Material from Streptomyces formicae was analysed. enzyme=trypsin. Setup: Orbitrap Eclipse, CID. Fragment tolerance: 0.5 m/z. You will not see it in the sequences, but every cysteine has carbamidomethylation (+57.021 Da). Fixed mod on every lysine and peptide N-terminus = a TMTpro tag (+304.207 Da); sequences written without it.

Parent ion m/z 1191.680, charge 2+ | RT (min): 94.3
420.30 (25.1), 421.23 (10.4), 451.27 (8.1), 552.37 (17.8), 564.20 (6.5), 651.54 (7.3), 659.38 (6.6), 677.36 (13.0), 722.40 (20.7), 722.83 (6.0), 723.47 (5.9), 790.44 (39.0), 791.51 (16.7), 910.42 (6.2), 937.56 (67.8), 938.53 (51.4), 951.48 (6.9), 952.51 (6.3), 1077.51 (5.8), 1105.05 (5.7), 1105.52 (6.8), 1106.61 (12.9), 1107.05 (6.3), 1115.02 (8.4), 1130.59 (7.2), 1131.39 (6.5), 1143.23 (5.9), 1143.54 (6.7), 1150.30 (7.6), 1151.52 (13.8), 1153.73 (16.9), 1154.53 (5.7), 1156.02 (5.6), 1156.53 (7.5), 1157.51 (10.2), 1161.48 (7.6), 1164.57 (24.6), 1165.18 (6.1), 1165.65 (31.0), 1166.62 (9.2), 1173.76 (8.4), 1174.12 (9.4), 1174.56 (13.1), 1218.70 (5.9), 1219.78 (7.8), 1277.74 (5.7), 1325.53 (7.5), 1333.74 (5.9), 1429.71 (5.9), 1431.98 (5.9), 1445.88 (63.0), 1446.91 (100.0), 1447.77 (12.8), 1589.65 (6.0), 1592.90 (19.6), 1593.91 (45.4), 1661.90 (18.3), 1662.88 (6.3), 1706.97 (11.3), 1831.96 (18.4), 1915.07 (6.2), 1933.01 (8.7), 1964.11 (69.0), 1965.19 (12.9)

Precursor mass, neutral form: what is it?
The calculation (m/z − 1.00728) × 2 returns 2381.345 Da.

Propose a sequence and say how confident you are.
DGSLLFPAINVNDAVTK [99%]

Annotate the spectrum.
b6 937.56, y11 1445.88, b6 isotope 938.53, b5 790.44, b1 420.30, y8 1164.57, y4 722.40, y12 1592.90, y2 552.37, b5 isotope 791.51, b4 677.36, y1 451.27, y3 651.54, y6 951.48, b8 1105.52, b4-H2O 659.38, b3 564.20, b16-NH3 1915.07, b11 1431.98, b9 1218.70, y9 1277.74

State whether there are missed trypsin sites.
No, none.

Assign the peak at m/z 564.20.
m/z 564.20 = b3; the first 3 residues (DGS), charge 1+.

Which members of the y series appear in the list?
y1, y2, y3, y4, y6, y8, y9, y11 and y12.

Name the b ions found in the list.
b1, b3, b4, b5, b6, b8, b9 and b11.